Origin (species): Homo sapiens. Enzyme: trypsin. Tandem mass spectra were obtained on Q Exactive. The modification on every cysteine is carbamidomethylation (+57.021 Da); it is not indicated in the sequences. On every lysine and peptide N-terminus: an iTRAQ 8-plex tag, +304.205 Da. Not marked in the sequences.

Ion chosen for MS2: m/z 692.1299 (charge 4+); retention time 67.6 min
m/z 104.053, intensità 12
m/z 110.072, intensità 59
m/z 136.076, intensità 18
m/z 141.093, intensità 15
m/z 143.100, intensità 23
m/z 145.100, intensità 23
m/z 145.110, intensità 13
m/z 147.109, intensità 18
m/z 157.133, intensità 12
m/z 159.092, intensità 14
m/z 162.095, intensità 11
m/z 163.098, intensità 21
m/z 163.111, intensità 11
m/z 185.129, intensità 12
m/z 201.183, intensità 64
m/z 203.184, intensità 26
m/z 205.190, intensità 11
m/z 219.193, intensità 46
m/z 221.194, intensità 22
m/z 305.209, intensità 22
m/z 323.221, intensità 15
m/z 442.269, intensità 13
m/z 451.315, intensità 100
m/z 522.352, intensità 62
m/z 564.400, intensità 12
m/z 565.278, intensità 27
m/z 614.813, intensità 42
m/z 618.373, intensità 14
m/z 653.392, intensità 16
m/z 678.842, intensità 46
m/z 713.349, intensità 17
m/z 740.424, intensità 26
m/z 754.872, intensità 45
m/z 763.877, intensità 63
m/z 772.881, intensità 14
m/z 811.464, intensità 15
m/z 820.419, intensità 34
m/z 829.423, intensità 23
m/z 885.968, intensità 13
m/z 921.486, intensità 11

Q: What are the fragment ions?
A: y1 +K 451.315 | y2 +A 522.352 | y3 +M 653.392 | y4 +S 740.424 | y5 +A 811.464 | b7 2+ 565.278 | b8 2+ +V 614.813 | b9 2+ +Q 678.842 | b11 2+ +ST 772.881 | b12 2+ +L 829.423 | b13 2+ +L 885.968 | b14 2+ +A 921.486 | b10-H2O 2+ 713.349 | b11-H2O 2+ 763.877 | b12-H2O 2+ 820.419 | LA-CO internal 157.133 | LA internal 185.129 | imm M 104.053 | imm H 110.072 | whole tag 305.209

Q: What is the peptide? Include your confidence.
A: ENTNHTQVQSTLLALASMAK
Match probability: 0.99

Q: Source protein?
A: Calponin-1 (CNN1, P51911), residues 113 to 132.

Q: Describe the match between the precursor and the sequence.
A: The m/z should be 692.1323 in theory, so the error is -3.5 ppm.

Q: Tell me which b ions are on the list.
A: b7, b8, b9, b11, b12, b13 and b14.

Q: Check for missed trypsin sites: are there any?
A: Count: 0.